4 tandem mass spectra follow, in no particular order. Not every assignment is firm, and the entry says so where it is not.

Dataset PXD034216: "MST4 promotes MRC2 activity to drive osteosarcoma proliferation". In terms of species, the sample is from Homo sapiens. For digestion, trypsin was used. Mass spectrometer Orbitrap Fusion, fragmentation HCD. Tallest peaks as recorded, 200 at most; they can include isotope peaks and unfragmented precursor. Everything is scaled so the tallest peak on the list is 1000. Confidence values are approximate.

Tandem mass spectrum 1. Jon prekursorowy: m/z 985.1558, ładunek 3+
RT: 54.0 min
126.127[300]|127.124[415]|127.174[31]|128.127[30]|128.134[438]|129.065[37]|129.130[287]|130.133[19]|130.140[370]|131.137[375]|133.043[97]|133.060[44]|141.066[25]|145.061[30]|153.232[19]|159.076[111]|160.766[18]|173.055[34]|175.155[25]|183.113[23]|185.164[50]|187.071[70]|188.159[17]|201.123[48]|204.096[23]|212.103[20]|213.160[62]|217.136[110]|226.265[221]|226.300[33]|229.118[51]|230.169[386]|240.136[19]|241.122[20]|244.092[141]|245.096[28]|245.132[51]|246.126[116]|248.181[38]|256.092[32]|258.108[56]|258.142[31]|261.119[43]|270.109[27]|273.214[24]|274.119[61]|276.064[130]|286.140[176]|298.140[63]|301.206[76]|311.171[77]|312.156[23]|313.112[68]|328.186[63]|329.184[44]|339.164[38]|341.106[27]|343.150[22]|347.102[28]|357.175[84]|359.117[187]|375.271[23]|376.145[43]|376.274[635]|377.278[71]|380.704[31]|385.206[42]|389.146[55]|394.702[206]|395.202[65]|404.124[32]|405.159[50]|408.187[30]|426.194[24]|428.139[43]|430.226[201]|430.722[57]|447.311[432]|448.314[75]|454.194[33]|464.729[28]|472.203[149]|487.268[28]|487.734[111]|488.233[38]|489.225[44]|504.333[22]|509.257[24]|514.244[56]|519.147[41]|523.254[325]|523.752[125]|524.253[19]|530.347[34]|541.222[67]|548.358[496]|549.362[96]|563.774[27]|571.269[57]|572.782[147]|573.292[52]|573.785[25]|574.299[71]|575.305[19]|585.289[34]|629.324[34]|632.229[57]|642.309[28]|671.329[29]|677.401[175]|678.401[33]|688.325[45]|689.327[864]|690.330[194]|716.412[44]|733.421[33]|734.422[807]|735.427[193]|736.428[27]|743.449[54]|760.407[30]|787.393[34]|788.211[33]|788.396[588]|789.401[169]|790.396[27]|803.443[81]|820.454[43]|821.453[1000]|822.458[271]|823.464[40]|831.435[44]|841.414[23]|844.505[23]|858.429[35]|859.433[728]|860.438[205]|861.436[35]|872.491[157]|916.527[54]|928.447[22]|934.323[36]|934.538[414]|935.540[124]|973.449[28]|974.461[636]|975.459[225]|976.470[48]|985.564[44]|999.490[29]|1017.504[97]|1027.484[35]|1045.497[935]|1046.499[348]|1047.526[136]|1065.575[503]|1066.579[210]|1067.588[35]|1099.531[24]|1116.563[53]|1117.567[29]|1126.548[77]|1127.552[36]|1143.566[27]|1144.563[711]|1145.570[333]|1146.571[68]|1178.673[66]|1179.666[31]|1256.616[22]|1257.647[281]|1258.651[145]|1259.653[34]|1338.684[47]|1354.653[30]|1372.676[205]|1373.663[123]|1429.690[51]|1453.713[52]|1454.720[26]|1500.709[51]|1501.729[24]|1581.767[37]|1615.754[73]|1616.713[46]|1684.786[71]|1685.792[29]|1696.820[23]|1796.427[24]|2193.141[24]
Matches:
  [TMT6plex]-AEGSDVAN[Deamidated]AVLDGADC[Carbamidomethyl]IMLSGETAK[TMT6plex]: very high
Mass error: -0.2 ppm
Bond coverage: 22 of 24
Peak annotations: {"376.27": "y1", "447.31": "y2", "548.36": "y3", "677.40": "y4", "734.42": "y5", "821.45": "y6", "934.54": "y7", "1065.58": "y8", "1338.68": "y10", "1453.71": "y11", "1581.77": "y13", "301.21": "b1", "487.27": "b3", "574.30": "b4", "689.33": "b5", "788.40": "b6", "859.43": "b7", "974.46": "b8", "1045.50": "b9", "1144.56": "b10", "1257.65": "b11", "1372.68": "b12", "1429.69": "b13", "1615.75": "b15", "530.35": "y3-H2O", "716.41": "y5-H2O", "803.44": "y6-H2O", "916.53": "y7-H2O", "841.41": "b7-H2O", "1027.48": "b9-H2O", "1126.55": "b10-H2O", "1354.65": "b12-H2O", "273.21": "a1", "831.44": "a7", "1017.50": "a9", "1116.56": "a10", "129.07": "int. GA", "145.06": "int. GS", "159.08": "int. EG-CO", "173.06": "int. DG", "183.11": "int. LS-H2O", "185.16": "int. VL-CO", "187.07": "int. EG", "201.12": "int. LS", "213.16": "int. VL", "217.14": "int. IM-CO", "229.12": "int. LD", "244.09": "int. DGA", "245.13": "int. IM", "246.13": "int. C[Carbamidomethyl]I-CO", "258.11": "int. AN[Deamidated]A", "258.14": "int. LSG", "274.12": "int. C[Carbamidomethyl]I", "276.06": "int. DC[Carbamidomethyl]", "286.14": "int. DVA", "328.19": "int. VLD", "347.10": "int. ADC[Carbamidomethyl]", "357.18": "int. VAN[Deamidated]A", "359.12": "int. DGAD", "385.21": "int. VLDG", "389.15": "int. DC[Carbamidomethyl]I", "404.12": "int. GADC[Carbamidomethyl]", "405.16": "int. C[Carbamidomethyl]IM", "133.04": "imm. C(cam)", "230.17": "intact tag", "126.13": "reporter", "127.12": "reporter", "128.13": "reporter", "128.13": "reporter", "129.13": "reporter", "130.13": "reporter", "130.14": "reporter", "131.14": "reporter", "245.10": "int. DGA isotope", "377.28": "y1 isotope", "448.31": "y2 isotope", "549.36": "y3 isotope", "575.31": "b4 isotope", "678.40": "y4 isotope", "690.33": "b5 isotope", "735.43": "y5 isotope", "736.43": "y5 2nd isotope", "789.40": "b6 isotope", "822.46": "y6 isotope", "823.46": "y6 2nd isotope", "860.44": "b7 isotope", "861.44": "b7 2nd isotope", "935.54": "y7 isotope", "975.46": "b8 isotope", "976.47": "b8 2nd isotope", "1046.50": "b9 isotope", "1066.58": "y8 isotope", "1067.59": "y8 2nd isotope", "1117.57": "a10 isotope", "1127.55": "b10-H2O isotope", "1145.57": "b10 isotope", "1146.57": "b10 2nd isotope", "1258.65": "b11 isotope", "1259.65": "b11 2nd isotope", "1454.72": "y11 isotope"}

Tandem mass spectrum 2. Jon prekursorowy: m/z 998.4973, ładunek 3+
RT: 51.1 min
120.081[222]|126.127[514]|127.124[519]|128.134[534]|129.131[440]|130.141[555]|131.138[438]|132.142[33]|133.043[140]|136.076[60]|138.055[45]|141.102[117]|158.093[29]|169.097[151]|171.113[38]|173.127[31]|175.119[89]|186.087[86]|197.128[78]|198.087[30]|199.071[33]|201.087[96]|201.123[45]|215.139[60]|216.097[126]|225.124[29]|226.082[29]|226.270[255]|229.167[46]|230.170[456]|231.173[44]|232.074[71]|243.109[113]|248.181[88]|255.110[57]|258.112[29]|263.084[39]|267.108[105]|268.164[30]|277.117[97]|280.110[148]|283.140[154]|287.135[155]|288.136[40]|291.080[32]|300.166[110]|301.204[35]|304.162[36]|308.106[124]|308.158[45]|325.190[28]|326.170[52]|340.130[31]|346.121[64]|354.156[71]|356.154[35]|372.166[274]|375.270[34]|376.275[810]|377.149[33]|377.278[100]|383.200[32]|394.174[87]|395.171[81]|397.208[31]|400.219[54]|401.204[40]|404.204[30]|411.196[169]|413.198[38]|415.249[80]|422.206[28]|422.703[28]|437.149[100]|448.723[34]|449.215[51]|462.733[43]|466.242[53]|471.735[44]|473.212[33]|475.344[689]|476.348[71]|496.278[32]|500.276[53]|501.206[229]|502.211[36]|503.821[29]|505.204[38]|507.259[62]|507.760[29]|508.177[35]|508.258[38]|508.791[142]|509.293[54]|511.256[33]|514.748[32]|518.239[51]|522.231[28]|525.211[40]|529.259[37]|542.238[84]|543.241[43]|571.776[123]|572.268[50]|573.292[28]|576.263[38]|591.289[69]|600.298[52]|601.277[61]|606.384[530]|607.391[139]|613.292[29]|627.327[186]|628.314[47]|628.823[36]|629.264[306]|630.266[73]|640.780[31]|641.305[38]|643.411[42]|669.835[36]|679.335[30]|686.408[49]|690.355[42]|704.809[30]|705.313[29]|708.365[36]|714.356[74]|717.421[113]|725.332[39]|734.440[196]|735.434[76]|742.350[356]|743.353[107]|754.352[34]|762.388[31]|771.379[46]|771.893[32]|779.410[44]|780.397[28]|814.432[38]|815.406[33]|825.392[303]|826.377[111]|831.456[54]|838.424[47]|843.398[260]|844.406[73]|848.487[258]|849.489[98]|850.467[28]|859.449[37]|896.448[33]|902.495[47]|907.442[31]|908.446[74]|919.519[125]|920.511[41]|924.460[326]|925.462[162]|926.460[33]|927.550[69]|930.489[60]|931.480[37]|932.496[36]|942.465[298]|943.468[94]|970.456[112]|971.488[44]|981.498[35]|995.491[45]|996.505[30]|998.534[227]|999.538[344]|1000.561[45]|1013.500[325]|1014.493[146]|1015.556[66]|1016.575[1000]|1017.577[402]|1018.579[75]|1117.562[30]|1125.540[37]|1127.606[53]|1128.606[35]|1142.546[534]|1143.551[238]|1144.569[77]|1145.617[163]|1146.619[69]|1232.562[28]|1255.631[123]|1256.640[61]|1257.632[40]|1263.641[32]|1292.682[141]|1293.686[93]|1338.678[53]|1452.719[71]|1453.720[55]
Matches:
  AYHEQLTVAEITNAC[Carbamidomethyl]FEPANQMVK[TMT6plex]: very high
Mass error: +2.5 ppm
Bond coverage: 20 of 23
Peak annotations: {"376.28": "y1", "475.34": "y2", "606.38": "y3", "734.44": "y4", "848.49": "y5", "919.52": "y6", "1016.58": "y7", "508.79": "y7++", "1145.62": "y8", "1292.68": "y9", "1452.72": "y10", "762.39": "y11++", "372.17": "b3", "501.21": "b4", "629.26": "b5", "742.35": "b6", "843.40": "b7", "422.21": "b7++", "942.47": "b8", "471.74": "b8++", "1013.50": "b9", "507.26": "b9++", "1142.55": "b10", "571.78": "b10++", "1255.63": "b11", "628.31": "b11++", "771.38": "b14++", "717.42": "y4-NH3", "831.46": "y5-NH3", "902.50": "y6-NH3", "500.28": "y7-NH3++", "1127.61": "y8-H2O", "1117.56": "y18-H2O++", "354.16": "b3-H2O", "725.33": "b6-NH3", "825.39": "b7-H2O", "826.38": "b7-NH3", "413.20": "b7-H2O++", "924.46": "b8-H2O", "462.73": "b8-H2O++", "995.49": "b9-H2O", "1338.68": "b12-H2O", "669.84": "b12-H2O++", "473.21": "a4", "714.36": "a6", "815.41": "a7", "141.10": "int. PA-CO", "158.09": "int. NA-CO", "169.10": "int. PA", "171.11": "int. VA", "173.13": "int. TV-CO", "186.09": "int. NA", "197.13": "int. LT-H2O", "198.09": "int. TN-H2O", "201.09": "int. AE", "201.12": "int. TV", "215.14": "int. LT", "216.10": "int. TN", "232.07": "int. AC[Carbamidomethyl]", "243.11": "int. NQ", "267.11": "int. HE", "277.12": "int. FE", "280.11": "int. C[Carbamidomethyl]F-CO", "283.14": "int. PAN", "287.14": "int. TNA", "308.11": "int. C[Carbamidomethyl]F", "400.22": "int. ITNA", "401.20": "int. TVAE", "411.20": "int. PANQ", "437.15": "int. C[Carbamidomethyl]FE", "542.24": "int. PANQM", "641.31": "int. PANQMV", "120.08": "imm. F", "133.04": "imm. C(cam)", "136.08": "imm. Y", "230.17": "intact tag", "126.13": "reporter", "127.12": "reporter", "128.13": "reporter", "129.13": "reporter", "130.14": "reporter", "131.14": "reporter", "132.14": "reporter isotope", "231.17": "intact tag isotope", "288.14": "int. TNA isotope", "377.28": "y1 isotope", "422.70": "b7++ isotope", "476.35": "y2 isotope", "502.21": "b4 isotope", "507.76": "b9++ isotope", "509.29": "y7++ isotope", "543.24": "int. PANQM isotope", "607.39": "y3 isotope", "630.27": "b5 isotope", "743.35": "b6 isotope", "844.41": "b7 isotope", "849.49": "y5 isotope", "925.46": "b8-H2O isotope", "926.46": "b8-H2O 2nd isotope", "943.47": "b8 isotope", "1017.58": "y7 isotope", "1018.58": "y7 2nd isotope", "1128.61": "y8-H2O isotope", "1143.55": "b10 isotope", "1146.62": "y8 isotope", "1256.64": "b11 isotope", "1293.69": "y9 isotope", "1453.72": "y10 isotope"}

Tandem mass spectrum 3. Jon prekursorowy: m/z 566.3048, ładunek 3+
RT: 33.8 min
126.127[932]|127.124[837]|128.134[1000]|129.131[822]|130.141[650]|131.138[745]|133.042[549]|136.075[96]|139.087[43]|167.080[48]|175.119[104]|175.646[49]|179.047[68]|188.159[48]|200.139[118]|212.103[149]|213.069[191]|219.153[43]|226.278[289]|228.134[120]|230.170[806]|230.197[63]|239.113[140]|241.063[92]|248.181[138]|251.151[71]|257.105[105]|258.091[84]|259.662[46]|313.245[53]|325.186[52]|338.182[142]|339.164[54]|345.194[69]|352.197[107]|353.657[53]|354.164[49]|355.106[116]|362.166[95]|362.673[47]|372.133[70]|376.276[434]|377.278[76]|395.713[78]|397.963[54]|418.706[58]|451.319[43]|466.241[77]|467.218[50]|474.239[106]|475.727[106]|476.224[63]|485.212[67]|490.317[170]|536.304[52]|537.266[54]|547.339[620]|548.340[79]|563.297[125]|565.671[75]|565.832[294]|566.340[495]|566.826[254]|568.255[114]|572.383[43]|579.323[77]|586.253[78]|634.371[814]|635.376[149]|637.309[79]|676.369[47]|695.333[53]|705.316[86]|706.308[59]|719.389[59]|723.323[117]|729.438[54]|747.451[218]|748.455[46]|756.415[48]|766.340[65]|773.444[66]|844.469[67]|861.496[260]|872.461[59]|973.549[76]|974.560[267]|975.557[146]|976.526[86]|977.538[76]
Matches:
  C[Carbamidomethyl]PNLTHLNLSGNK[TMT6plex]: very high
Mass error: -0.2 ppm
Bond coverage: 10 of 12
Peak annotations: {"376.28": "y1", "490.32": "y2", "547.34": "y3", "634.37": "y4", "747.45": "y5", "861.50": "y6", "258.09": "b2", "372.13": "b3", "485.21": "b4", "723.32": "b6", "362.17": "b6++", "418.71": "b7++", "475.73": "b8++", "729.44": "y5-H2O", "844.47": "y6-NH3", "355.11": "b3-NH3", "568.26": "b5-H2O", "705.32": "b6-H2O", "353.66": "b6-NH3++", "467.22": "b8-NH3++", "133.04": "a1", "200.14": "int. NL-CO", "212.10": "int. PN", "228.13": "int. NL", "239.11": "int. TH", "251.15": "int. HL", "325.19": "int. PNL", "352.20": "int. LTH", "466.24": "int. NLTH", "230.17": "intact tag", "126.13": "reporter", "127.12": "reporter", "128.13": "reporter", "129.13": "reporter", "130.14": "reporter", "131.14": "reporter", "377.28": "y1 isotope", "476.22": "b8++ isotope", "548.34": "y3 isotope", "635.38": "y4 isotope", "748.46": "y5 isotope"}

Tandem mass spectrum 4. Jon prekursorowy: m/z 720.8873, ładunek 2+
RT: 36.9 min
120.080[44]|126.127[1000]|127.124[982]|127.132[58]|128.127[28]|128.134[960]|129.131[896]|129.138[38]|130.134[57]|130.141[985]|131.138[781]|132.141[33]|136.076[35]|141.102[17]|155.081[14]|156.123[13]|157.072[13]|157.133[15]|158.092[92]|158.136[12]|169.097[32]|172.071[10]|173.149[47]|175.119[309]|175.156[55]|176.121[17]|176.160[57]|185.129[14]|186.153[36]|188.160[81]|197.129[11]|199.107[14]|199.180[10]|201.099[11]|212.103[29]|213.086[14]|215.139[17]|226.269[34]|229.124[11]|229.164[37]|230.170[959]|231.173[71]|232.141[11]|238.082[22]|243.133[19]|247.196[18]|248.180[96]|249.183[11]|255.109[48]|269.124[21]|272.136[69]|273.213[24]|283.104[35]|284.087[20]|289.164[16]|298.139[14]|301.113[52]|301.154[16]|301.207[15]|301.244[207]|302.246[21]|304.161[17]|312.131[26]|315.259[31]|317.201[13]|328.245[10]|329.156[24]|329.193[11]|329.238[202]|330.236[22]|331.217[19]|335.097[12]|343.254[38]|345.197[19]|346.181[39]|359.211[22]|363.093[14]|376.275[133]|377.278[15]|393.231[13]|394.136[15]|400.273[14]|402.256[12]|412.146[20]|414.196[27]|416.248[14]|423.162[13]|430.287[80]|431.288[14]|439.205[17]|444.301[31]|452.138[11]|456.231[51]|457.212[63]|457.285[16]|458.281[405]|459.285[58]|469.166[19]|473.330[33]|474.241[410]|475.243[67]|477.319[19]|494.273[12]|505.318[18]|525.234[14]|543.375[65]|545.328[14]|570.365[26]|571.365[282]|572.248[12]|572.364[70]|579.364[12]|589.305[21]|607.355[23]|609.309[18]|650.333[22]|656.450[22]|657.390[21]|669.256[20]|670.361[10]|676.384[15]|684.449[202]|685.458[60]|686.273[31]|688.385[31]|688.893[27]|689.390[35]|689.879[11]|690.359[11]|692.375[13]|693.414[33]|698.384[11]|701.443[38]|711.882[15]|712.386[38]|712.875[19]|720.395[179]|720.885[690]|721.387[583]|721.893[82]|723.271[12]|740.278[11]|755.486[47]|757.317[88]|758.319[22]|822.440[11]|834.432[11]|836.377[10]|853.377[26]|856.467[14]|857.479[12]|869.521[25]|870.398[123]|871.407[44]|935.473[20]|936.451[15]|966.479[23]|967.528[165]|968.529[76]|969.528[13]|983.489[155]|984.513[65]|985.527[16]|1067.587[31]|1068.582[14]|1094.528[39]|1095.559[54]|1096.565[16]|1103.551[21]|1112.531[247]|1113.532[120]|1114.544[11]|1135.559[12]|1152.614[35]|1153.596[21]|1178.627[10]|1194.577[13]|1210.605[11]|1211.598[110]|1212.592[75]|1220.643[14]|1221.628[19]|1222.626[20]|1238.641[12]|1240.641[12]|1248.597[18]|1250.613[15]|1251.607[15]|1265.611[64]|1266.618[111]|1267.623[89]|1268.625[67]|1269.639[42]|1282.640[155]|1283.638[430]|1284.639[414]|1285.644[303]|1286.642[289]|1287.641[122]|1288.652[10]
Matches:
  [TMT6plex]-VEIIAN[Ammonia-loss]DQGNR: moderate
Peak annotations: {"175.12": "y1", "289.16": "y2", "346.18": "y3", "474.24": "y4", "757.32": "y7", "870.40": "y8", "983.49": "y9", "1112.53": "y10", "329.24": "b1", "458.28": "b2", "571.37": "b3", "684.45": "b4", "755.49": "b5", "967.53": "b7", "1152.61": "b9", "158.09": "y1-NH3", "272.14": "y2-NH3", "329.16": "y3-NH3", "456.23": "y4-H2O", "457.21": "y4-NH3", "669.26": "y6-NH3", "853.38": "y8-NH3", "1094.53": "y10-H2O", "301.24": "a1", "430.29": "a2", "543.38": "a3", "656.45": "a4", "711.88": "p-H2O++", "720.89": "p++", "157.13": "int. IA-CO", "172.07": "int. GN", "185.13": "int. IA", "215.14": "int. EI-CO", "243.13": "int. EI", "284.09": "int. AN[Ammonia-loss]D", "301.11": "int. DQG", "412.15": "int. AN[Ammonia-loss]DQ", "230.17": "intact tag", "126.13": "reporter", "127.12": "reporter", "127.13": "reporter", "128.13": "reporter", "128.13": "reporter", "129.13": "reporter", "129.14": "reporter", "130.13": "reporter", "130.14": "reporter", "131.14": "reporter", "132.14": "reporter isotope", "176.12": "y1 isotope", "231.17": "intact tag isotope", "302.25": "a1 isotope", "431.29": "a2 isotope", "459.29": "b2 isotope", "475.24": "y4 isotope", "572.36": "b3 isotope", "685.46": "b4 isotope", "721.39": "p++ isotope", "721.89": "p++ 2nd isotope", "758.32": "y7 isotope", "871.41": "y8 isotope", "968.53": "b7 isotope", "969.53": "b7 2nd isotope", "1113.53": "y10 isotope", "1114.54": "y10 2nd isotope"}